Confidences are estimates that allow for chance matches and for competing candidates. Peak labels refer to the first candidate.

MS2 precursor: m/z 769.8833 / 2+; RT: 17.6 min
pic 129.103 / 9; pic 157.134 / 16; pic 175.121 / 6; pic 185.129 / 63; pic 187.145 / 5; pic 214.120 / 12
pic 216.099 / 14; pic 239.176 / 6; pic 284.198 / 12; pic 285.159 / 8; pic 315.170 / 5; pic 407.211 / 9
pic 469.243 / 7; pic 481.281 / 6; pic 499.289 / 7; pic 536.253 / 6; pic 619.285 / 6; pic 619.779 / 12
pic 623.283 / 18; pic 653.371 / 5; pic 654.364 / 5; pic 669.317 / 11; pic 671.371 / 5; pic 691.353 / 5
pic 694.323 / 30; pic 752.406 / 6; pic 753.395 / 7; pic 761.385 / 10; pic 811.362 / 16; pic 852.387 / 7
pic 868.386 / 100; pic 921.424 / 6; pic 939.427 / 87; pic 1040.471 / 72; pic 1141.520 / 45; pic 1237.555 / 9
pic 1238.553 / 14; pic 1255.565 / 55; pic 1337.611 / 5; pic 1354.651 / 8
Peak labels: 175.121 = y1+ +R; 811.362 = y7+; 868.386 = y8+ +G; 939.427 = y9+ +A; 1040.471 = y10+ +T; 1141.520 = y11+ +T; 1255.565 = y12+ +N; 185.129 = b2+ +LA; 284.198 = b3+ +V; 499.289 = b5+ +NT; 671.371 = b7+ +TA; 1237.555 = y12-H2O+; 619.285 = y12-H2O++; 619.779 = y12-NH3++; 1337.611 = y13-NH3+; 481.281 = b5-H2O+; 653.371 = b7-H2O+; 157.134 = a2+; 214.120 = int(VN); 216.099 = int(NT); 285.159 = int(AVN); 315.170 = int(VNT); 1238.553 = y12-H2O+ 13C
Assignment: LAVNTTAGTASEM(ox)TR (0.50); or IAVNTTAGTASEM(ox)TR (0.50)
The sequence fits with Ile and with Leu.

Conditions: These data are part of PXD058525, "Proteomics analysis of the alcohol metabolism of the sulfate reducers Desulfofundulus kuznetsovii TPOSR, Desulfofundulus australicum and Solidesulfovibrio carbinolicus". Conditions of this sample: material: cells; genotype: wild type; treatment: electron donor: methanol; dose: 20 mM; medium: sulfate basal medium with cobalt and vitamin B12; time: mid-exponential phase. Digestion of the proteins employed trypsin. Data were collected with HCD fragmentation on Orbitrap Exploris 480.